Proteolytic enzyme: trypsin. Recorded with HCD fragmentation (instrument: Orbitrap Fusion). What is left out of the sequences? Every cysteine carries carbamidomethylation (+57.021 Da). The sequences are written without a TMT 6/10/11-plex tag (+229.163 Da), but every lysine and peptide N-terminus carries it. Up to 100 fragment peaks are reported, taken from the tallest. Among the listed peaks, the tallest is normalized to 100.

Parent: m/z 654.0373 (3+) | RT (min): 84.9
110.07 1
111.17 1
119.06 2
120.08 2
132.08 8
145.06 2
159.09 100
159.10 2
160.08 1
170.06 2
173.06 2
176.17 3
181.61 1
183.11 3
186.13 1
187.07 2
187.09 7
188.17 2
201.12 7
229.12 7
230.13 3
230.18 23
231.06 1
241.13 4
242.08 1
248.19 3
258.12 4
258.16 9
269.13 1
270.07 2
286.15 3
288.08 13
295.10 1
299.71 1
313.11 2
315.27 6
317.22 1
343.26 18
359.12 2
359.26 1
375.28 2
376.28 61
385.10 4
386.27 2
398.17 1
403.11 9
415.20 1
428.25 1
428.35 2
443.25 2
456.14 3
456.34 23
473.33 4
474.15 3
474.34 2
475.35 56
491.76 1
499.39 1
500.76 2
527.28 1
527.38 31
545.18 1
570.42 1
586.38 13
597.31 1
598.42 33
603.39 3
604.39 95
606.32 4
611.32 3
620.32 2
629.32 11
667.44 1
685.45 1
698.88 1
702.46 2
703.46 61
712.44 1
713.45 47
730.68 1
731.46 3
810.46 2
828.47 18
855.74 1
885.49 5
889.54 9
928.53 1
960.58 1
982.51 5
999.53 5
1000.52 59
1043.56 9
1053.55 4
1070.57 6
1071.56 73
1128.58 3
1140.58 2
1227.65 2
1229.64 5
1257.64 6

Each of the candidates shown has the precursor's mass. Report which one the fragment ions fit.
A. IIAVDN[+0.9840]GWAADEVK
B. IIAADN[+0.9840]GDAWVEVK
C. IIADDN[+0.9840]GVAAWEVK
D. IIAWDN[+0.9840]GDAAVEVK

IIAADN[+0.9840]GDAWVEVK, candidate B. b and y ions that find a matching peak: 6 for A, 16 for B, 6 for C and 11 for D.

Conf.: 99%
Annotation:
145.06 → internal N[+0.9840]G-CO
159.09 → imm W
173.06 → internal N[+0.9840]G
187.07 → internal AD
201.12 → internal VE-CO
229.12 → internal VE
230.13 → internal AW-CO
231.06 → internal DN[+0.9840]
258.12 → internal AW
258.16 → internal WV-CO
286.15 → internal WV
288.08 → internal DN[+0.9840]G
315.27 → a1
343.26 → b1
359.12 → internal ADN[+0.9840]G
359.26 → y1-NH3
376.28 → y1
403.11 → internal DN[+0.9840]GD
415.20 → internal WVE
428.35 → a2
456.34 → b2
475.35 → y2
499.39 → a3
527.38 → b3
570.42 → a4
586.38 → y3-H2O
598.42 → b4
604.39 → y3
685.45 → y4-H2O
703.46 → y4
713.45 → b5
810.46 → b6-H2O
828.47 → b6
885.49 → b7
889.54 → y5
960.58 → y6
982.51 → b8-H2O
1000.52 → b8
1043.56 → a9
1053.55 → b9-H2O
1071.56 → b9
1229.64 → y9-H2O
1257.64 → b10